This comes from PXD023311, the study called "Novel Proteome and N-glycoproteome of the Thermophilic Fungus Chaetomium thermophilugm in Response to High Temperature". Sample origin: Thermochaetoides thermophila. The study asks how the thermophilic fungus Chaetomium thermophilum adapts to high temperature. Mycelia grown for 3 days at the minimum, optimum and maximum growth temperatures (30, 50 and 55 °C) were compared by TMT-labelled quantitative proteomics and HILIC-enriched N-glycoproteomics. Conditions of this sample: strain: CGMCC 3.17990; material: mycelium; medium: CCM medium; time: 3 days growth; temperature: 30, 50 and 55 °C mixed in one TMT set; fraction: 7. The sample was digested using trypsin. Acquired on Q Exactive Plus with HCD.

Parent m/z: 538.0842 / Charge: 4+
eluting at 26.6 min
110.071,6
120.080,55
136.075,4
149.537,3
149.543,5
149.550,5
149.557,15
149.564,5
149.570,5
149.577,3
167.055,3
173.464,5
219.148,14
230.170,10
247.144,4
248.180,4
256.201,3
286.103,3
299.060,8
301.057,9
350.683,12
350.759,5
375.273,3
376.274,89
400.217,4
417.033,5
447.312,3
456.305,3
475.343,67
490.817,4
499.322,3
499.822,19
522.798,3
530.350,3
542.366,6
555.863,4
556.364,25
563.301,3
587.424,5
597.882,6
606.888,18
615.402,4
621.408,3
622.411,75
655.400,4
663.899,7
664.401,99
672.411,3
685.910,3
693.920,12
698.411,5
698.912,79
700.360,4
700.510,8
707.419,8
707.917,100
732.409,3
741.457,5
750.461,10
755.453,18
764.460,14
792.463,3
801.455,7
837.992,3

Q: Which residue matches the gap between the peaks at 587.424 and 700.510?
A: It works out to 113.086, which fits leucine or isoleucine (L/I) (residue mass 113.084).

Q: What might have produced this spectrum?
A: (tmt)-K(tmt)IPGGSLTDSIFVK(tmt), 99%

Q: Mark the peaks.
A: 120.080 = F immonium | 219.148 = int(FV-CO) | 230.170 = intact tag | 247.144 = int(FV) | 350.759 = b2++ | 376.274 = y1+ | 456.305 = b5++ | 475.343 = y2+ | 490.817 = b6-H2O++ | 499.822 = b6++ | 556.364 = b7++ | 587.424 = b1+ | 597.882 = b8-H2O++ | 606.888 = b8++ | 622.411 = y3+ | 655.400 = b9-H2O++ | 664.401 = b9++ | 698.912 = b10-H2O++ | 700.510 = b2+ | 707.917 = b10++ | 755.453 = b11-H2O++ | 764.460 = b11++ | 837.992 = b12++

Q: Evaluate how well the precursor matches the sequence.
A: The calculated m/z is 538.0854, so the error is -2.3 ppm.

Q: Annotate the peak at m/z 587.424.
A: m/z 587.424 is assigned as b1+, that is, the first residue (K), charge 1+.

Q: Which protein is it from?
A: T-complex protein 1 subunit eta (CTHT_0018870, G0S2X8, Chaetomium thermophilum), residues 222 to 235.

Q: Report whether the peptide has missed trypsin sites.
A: Cleavage was missed after K1, for a total of 1.